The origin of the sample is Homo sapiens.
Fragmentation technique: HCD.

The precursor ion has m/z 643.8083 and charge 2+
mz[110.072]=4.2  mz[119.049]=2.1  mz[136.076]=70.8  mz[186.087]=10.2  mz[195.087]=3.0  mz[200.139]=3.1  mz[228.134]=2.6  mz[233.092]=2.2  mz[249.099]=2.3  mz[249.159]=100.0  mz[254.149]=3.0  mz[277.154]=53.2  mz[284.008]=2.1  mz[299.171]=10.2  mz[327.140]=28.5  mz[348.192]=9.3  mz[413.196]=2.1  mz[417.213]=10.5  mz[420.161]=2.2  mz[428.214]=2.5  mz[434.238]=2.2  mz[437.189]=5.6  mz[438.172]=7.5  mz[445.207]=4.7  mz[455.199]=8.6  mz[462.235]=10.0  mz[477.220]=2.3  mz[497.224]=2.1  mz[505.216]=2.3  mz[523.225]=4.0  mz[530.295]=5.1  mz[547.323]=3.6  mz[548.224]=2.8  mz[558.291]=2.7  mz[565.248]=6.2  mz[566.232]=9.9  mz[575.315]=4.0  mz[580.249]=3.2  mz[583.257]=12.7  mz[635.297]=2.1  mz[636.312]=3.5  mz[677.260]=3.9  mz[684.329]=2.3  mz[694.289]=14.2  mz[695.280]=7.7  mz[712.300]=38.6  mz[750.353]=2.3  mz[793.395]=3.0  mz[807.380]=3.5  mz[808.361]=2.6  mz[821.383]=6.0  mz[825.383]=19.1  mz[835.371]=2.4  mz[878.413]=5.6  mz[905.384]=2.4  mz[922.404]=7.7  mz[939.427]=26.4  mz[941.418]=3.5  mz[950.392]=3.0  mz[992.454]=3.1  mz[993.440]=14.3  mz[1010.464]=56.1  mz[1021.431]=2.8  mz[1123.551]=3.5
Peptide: YLANIEQQHGN 99%
Theoretical neutral mass: 1285.6051 Da
Matched intensity: 87%
Backbone bonds with an ion: 8 of 10
Fragment ions:
* 249.159 = a2
* 136.076 = Imm-Y
* 1010.464 = y9
* 277.154 = b2
* 712.300 = y6
* 327.140 = y3
* 939.427 = y8
* 825.383 = y7
* 993.440 = y9-NH3
* 694.289 = y6-H2O
* 583.257 = y5
* 299.171 = LAN internal
* 186.087 = AN internal
* 462.235 = b4
* 566.232 = y5-NH3
* 348.192 = b3
* 455.199 = y4
* 922.404 = y8-NH3
* 695.280 = y6-NH3
* 438.172 = y4-NH3
* 437.189 = y4-H2O
* 445.207 = b4-NH3
* 110.072 = Imm-H
* 523.225 = EQQH internal
* 575.315 = b5
* 547.323 = a5
* 1123.551 = y10
* 807.380 = y7-H2O
* 200.139 = NI-CO internal
* 992.454 = y9-H2O
* 195.087 = HG internal
* 558.291 = b5-NH3
* 808.361 = y7-NH3
* 228.134 = NI internal
* 428.214 = ANIE internal
* 434.238 = a4
* 635.297 = precursor-NH3++
* 413.196 = y7++
* 497.224 = y9-NH3++